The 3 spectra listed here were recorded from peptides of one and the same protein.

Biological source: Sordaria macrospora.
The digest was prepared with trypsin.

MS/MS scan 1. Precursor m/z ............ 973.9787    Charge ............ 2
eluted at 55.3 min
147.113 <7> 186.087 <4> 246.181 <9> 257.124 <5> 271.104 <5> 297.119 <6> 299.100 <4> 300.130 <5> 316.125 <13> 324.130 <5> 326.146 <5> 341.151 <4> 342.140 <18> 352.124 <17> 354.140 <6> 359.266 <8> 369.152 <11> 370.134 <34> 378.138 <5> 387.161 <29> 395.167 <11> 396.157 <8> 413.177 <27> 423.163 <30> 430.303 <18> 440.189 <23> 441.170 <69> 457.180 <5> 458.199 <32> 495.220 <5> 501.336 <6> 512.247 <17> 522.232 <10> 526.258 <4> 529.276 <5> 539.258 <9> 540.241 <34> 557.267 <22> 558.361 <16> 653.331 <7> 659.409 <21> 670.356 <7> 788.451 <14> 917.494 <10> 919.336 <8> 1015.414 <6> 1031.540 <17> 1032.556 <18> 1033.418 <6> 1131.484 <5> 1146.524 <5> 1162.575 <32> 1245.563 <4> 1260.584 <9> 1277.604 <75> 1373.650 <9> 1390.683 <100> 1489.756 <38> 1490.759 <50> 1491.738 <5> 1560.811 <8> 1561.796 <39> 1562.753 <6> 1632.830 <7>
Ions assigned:
- 1390.68: y13
- 1277.60: y12
- 441.17: b6-NH3
- 1490.76: y14 isotope
- 1489.76: y14
- 370.13: b5-NH3
- 540.24: b7-NH3
- 458.20: b6
- 1162.58: y11
- 387.16: b5
- 440.19: b6-H2O
- 557.27: b7
- 659.41: y7
- 430.30: y4
- 1031.54: y10
- 558.36: y6
- 788.45: y8
- 316.13: b4
- 369.15: b5-H2O
- 917.49: y9
- 539.26: b7-H2O
- 1373.65: y13-NH3
- 246.18: y2
- 1260.58: y12-NH3
- 359.27: y3
- 653.33: b8-NH3
- 670.36: b8
- 147.11: y1
- 501.34: y5
- 529.28: a7
- 300.13: internal GGNA
- 257.12: internal NAA
- 186.09: internal NA
- 299.10: b4-NH3
Putative peptide: SGGNAAVLDMNEETGAALVK
Estimated confidence: confident, 99%

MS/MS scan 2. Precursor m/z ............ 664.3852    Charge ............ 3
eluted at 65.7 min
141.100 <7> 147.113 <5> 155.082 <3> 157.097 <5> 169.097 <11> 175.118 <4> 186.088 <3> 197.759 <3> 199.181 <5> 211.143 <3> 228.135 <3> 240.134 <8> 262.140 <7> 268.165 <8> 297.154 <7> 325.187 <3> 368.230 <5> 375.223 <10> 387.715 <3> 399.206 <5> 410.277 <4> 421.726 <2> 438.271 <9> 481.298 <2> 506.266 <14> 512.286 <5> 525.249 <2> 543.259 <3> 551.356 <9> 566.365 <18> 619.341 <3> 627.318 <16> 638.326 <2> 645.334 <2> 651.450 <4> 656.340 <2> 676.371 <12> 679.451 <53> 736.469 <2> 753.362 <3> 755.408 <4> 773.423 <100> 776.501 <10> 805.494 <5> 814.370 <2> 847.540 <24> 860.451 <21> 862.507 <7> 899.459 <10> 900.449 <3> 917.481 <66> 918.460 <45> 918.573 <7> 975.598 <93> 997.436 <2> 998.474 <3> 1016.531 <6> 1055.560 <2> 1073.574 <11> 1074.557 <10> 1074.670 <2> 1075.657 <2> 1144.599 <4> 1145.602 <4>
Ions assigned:
- 773.42: y7
- 975.60: b11
- 917.48: y9
- 679.45: b7
- 847.54: b9
- 860.45: y8
- 566.37: b6
- 627.32: internal PGLMLD
- 506.27: y4
- 676.37: y6
- 169.10: internal PA
- 1073.57: y11
- 899.46: y9-H2O
- 375.22: y3
- 776.50: b8
- 551.36: internal PLGGII
- 438.27: internal PLGGI
- 268.17: internal PLG
- 240.13: internal PAA
- 262.14: y2
- 297.15: internal PAAG
- 918.57: b10
- 1016.53: y10
- 157.10: internal GV
- 399.21: internal PGLM
- 147.11: y1
- 512.29: internal PGLML
- 1145.60: y12 isotope
- 1144.60: y12
- 755.41: y7-H2O
- 325.19: internal PLGG
- 619.34: y5
- 155.08: internal PG
- 900.45: y9-NH3
- 211.14: internal PL
- 228.14: internal LGG
- 1055.56: y11-H2O
- 1074.67: b12
- 421.73: y8-H2O++
Putative peptide: KPLGGIIPAAGVGSPGLMLDK
Estimated confidence: confident, 99%

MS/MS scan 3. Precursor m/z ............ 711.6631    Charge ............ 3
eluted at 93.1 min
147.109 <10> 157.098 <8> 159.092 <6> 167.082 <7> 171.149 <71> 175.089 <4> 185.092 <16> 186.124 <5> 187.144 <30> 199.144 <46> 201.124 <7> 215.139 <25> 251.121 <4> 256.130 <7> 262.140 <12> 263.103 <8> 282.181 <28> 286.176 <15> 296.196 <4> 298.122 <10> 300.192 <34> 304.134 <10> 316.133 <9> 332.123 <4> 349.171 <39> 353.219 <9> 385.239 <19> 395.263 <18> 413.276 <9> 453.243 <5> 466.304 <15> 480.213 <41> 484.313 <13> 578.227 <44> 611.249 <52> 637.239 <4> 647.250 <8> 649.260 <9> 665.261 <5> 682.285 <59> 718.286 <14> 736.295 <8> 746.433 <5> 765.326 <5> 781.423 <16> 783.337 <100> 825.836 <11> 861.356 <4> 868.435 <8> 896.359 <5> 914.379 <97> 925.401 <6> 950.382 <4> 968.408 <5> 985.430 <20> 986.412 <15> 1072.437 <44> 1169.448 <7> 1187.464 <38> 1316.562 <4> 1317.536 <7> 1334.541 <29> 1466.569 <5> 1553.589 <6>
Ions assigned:
- 783.34: y7
- 914.38: y8
- 171.15: a2
- 682.29: y6
- 611.25: y5
- 199.14: b2
- 578.23: internal PSMFD
- 1072.44: y10
- 480.21: y4
- 349.17: y3
- 1187.46: y11
- 300.19: b3
- 187.14: internal TI-CO
- 1334.54: y12
- 282.18: b3-H2O
- 215.14: internal TI
- 395.26: b4-H2O
- 185.09: internal PS
- 781.42: b8-H2O
- 286.18: internal TIA
- 466.30: b5-H2O
- 484.31: b5
- 262.14: y2
- 304.13: internal AMT
- 298.12: internal PSM-H2O
- 316.13: internal PSM
- 413.28: b4
- 263.10: internal FD
- 157.10: internal PS-CO
- 201.12: internal VT
- 167.08: internal PS-H2O
- 256.13: internal APS
- 896.36: y8-H2O
- 665.26: y6-NH3
- 765.33: y7-H2O
- 175.09: y3++
Putative peptide: VVTIAPSMFDSAMTAMMSDK
Estimated confidence: confident, 99%

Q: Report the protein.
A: Ketoreductase domain-containing protein (SMACR_01574, A0A8S9A0C7).

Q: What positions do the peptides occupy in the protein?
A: SGGNAAVLDMNEETGAALVK (28-47), KPLGGIIPAAGVGSPGLMLDK (82-102), VVTIAPSMFDSAMTAMMSDK (192-211).

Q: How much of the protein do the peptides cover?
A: Of 262 residues, they cover 61 (23%).